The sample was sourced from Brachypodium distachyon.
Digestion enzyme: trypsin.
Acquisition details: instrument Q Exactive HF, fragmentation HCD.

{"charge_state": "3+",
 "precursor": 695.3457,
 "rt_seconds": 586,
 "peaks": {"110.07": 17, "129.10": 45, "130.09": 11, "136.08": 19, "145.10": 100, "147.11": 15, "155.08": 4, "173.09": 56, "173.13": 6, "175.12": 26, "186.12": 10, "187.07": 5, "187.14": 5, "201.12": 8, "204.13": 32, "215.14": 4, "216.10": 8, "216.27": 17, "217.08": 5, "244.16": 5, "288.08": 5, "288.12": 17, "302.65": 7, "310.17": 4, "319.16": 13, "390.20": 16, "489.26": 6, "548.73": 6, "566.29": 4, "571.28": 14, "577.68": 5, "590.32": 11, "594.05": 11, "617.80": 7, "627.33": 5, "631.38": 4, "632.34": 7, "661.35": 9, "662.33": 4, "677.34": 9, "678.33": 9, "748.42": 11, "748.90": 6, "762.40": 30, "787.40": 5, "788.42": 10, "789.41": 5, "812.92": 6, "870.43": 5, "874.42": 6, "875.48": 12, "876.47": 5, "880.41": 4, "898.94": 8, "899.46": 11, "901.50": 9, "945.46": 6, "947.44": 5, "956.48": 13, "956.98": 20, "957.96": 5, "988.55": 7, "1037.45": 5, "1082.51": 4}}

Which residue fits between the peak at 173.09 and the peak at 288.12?
Delta = 115.03; match: aspartate (D) (residue mass 115.03).

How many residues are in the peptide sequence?
Peptide length = 21 residues.

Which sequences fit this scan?
TADGDEGGKHQLITATVADGK
Assignment confidence: secure, 99%

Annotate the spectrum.
a2 = 145.10, b2 = 173.09, y1-H2O = 129.10, y2 = 204.13, y8 = 762.40, y19 2+ iso1 = 956.98, b3 = 288.12, imm. H = 110.07, y4 = 390.20, y1 = 147.11, y3 = 319.16, y19 2+ = 956.48, y9 = 875.48, y15 2+ = 748.42, y6 = 590.32, y1-NH3 = 130.09, y2-H2O = 186.12, y7 = 661.35, y18 2+ = 898.94, internal TV = 201.12, y5 = 489.26, b18-H2O 2+ = 874.42, y16 2+ = 812.92, internal TV-CO = 173.13, b11 2+ = 548.73, internal IT-CO = 187.14, y12 2+ = 627.33, internal AD = 187.07, y17 2+ = 870.43, internal DGD = 288.08, internal IT = 215.14, b2-H2O = 155.08

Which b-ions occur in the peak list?
b2, b3 and b11.

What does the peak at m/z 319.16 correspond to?
At m/z 319.16 the ion is y3, which denotes the last 3 residues (DGK), charge 1+.